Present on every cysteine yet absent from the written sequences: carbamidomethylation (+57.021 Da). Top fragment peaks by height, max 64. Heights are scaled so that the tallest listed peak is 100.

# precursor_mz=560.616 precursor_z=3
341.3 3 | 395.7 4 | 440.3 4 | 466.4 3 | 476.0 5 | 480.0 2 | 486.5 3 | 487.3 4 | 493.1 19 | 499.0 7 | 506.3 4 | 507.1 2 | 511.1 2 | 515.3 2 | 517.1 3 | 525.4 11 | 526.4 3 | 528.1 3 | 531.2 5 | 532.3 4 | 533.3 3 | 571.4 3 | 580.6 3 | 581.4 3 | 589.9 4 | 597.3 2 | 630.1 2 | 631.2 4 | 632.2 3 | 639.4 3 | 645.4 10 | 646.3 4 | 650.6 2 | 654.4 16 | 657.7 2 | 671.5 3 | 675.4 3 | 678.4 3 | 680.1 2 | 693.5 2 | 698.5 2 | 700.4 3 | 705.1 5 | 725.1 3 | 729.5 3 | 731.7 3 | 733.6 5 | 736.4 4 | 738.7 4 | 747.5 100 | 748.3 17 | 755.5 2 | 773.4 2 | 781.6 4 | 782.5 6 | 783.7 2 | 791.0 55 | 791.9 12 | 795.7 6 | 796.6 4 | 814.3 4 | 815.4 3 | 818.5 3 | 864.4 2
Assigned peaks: 440.3 y4, 700.4 y6 +EM, 814.3 y7 +N, 525.4 y9^2 +VK(+8), 654.4 y11^2 +EE, 747.5 y12^2 +W, 791.0 y13^2 +S, 631.2 b5, 645.4 y11-H2O^2
Top hit: VSWEEVK(+8)NEMVGEK(+8) (near certain, 99%)
Monoisotopic mass: 1678.8207 Da
Bonds covered: 7 of 13
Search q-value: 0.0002
From protein: Histidine--tRNA ligase, cytoplasmic (HARS1, P12081)
Protein positions: 244-257
Organism: Homo sapiens
Precursor neutral mass: 1678.826 Da

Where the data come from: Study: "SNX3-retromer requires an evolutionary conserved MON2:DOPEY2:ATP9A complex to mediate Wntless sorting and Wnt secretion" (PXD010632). Sample source (organism): Homo sapiens. Sample conditions: strain: RPE-1; material: cell lysate; extract: GFP nanotrap immunoprecipitation; silac channels: GFP (light), GFP-SNX3 (medium), GFP-SNX12 (heavy). The digestion used trypsin. Spectra from LTQ Orbitrap Velos, fragmentation method CID. Fragment m/z values are accurate only to about 0.5.